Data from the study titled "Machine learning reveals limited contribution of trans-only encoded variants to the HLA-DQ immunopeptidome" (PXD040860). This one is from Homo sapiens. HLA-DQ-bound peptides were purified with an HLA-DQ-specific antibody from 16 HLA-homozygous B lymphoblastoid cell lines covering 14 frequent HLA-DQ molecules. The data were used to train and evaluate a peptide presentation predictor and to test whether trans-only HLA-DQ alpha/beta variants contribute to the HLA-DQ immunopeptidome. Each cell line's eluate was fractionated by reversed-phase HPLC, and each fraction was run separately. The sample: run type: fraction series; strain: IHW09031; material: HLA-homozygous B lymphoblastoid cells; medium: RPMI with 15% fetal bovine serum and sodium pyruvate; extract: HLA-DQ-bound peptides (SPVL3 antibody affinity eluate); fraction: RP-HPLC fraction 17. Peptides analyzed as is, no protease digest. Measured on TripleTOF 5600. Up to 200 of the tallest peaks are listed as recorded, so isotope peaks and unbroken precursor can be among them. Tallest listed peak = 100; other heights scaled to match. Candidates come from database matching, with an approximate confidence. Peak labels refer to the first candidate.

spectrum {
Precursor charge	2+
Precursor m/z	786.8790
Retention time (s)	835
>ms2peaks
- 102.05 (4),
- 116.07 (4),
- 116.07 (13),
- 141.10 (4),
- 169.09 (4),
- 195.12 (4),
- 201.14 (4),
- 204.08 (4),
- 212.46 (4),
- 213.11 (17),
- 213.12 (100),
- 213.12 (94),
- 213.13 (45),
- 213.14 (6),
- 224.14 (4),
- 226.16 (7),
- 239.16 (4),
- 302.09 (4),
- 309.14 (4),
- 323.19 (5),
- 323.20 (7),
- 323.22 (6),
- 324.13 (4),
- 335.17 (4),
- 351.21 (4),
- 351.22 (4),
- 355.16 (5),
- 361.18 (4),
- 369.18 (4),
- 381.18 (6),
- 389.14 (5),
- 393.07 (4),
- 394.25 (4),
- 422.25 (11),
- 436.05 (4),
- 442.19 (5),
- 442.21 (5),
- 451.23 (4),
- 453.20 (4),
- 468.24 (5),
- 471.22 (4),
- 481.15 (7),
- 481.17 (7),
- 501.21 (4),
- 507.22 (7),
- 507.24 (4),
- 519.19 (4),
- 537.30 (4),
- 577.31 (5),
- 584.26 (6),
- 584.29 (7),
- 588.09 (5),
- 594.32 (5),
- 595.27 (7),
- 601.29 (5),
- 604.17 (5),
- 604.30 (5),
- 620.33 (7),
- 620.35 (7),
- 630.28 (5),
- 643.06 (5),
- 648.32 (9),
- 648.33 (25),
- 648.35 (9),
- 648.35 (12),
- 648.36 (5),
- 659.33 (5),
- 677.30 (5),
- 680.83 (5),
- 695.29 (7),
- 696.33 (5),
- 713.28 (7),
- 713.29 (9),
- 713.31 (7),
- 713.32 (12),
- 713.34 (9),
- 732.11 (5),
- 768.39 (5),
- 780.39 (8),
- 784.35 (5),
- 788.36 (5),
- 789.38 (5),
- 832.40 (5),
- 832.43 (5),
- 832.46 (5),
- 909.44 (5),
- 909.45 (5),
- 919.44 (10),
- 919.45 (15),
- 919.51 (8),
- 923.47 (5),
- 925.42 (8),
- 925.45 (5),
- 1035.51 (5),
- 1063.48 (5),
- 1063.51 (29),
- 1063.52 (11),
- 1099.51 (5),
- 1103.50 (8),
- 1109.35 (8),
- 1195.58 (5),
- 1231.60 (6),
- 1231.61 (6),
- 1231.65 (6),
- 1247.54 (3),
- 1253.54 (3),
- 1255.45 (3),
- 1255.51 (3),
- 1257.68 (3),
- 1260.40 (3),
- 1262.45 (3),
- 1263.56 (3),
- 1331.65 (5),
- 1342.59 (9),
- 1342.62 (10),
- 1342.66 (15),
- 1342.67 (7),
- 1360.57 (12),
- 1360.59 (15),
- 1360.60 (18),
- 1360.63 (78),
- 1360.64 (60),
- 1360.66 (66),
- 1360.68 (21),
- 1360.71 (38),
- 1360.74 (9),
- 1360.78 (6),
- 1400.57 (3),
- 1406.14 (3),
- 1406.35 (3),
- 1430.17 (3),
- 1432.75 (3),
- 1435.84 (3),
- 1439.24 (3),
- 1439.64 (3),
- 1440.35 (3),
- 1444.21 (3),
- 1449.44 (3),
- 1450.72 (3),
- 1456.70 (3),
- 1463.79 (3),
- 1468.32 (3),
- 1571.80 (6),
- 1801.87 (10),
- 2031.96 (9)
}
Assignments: 116.07 = y1+ | 213.12 = y2+ | 925.42 = y9+ | 648.33 = b7+ | 832.43 = b9+ | 919.45 = b10+ | 1103.50 = b12+ | 1231.60 = b13+ | 1360.64 = b14+ | 453.20 = y4-NH3+ | 1342.62 = b14-H2O+ | 141.10 = a2+ | 351.21 = internal PGPV | 355.16 = internal QEP | 369.18 = internal PSSP | 381.18 = internal PEPG | 442.19 = internal PSQE | 468.24 = internal PVPSS | 584.26 = internal PSSPSQ
Peptide candidates:
- APEPGPVPSSPSQEPP (strong)
PTMs: none
Molecular formula: C69H105N17O25
Share of listed intensity explained: 22%
Cleavages seen: 7 of 15
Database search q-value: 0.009
Source protein: UBX domain-containing protein 1 (UBXN1, Q04323)
Protein positions: 191-206
Measured neutral mass: 1571.743 Da